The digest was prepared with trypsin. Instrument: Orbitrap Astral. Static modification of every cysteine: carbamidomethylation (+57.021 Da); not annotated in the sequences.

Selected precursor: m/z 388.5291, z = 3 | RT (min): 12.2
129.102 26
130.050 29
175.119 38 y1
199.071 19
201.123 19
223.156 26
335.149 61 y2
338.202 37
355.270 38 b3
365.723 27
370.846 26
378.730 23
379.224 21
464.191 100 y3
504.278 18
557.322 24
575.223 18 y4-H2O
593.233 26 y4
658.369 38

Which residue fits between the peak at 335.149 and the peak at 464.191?
The distance between the peaks is 129.042, which fits the residue mass of glutamate (E), 129.043.

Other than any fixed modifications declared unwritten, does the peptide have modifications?
No, none to report.

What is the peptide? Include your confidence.
#1 KLLESEECR (almost certain)

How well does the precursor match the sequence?
The deviation from the calculated m/z of 388.5290 is +0.2 ppm.